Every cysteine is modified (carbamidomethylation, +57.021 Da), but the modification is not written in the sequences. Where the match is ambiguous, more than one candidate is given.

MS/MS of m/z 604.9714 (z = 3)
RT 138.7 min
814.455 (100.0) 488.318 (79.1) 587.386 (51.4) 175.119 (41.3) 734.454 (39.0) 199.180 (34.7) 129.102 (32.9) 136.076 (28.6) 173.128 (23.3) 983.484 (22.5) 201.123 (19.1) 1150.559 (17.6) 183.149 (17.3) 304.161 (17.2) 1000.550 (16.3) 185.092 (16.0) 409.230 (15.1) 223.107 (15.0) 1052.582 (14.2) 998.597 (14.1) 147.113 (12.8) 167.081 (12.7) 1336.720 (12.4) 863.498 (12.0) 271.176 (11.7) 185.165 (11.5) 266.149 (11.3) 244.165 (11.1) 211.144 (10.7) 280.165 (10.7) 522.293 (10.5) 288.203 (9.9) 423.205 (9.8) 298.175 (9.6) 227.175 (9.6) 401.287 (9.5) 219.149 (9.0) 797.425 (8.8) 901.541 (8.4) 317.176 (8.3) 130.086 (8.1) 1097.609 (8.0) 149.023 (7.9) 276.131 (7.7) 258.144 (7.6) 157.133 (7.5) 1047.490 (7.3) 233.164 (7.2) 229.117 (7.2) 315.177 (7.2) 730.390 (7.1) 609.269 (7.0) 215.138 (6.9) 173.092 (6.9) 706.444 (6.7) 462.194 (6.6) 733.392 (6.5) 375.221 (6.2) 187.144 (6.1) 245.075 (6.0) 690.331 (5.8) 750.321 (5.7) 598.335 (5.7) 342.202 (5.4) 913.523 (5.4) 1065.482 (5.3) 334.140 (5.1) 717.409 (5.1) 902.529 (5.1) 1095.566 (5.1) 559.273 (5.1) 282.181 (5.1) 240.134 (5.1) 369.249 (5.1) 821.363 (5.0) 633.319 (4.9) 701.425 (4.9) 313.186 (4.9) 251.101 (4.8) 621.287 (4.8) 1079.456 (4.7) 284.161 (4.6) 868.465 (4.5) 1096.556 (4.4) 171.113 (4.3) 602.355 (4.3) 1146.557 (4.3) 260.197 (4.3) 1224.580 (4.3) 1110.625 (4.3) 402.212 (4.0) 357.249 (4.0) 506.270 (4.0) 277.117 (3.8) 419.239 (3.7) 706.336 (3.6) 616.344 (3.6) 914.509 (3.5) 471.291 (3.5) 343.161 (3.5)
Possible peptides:
* AEKTEFDEEFVSLLR | firm, 99%
Elemental formula: C81H125N19O28
Calculated mass: 1811.8941 Da
Intensity explained: 25%
Bonds covered: 10 of 14
From protein: Putative endophilin B1 (A0A3Q0KS21)
Protein positions: 26-40
Protein's organism: Schistosoma mansoni
Precursor neutral mass: 1811.892 Da
Identified fragments:
175.119 → y1
288.203 → y2
401.287 → y3
488.318 → y4
587.386 → y5
734.454 → y6
863.498 → y7
559.273 → b5
706.336 → b6
821.363 → b7
1079.456 → b9
271.176 → y2-NH3
471.291 → y4-NH3
173.092 → a2

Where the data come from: Sample species: Schistosoma mansoni. Experimental condition: material: male head; time: adult, 45 days after mouse infection; sex: male. The peptides result from digestion with trypsin.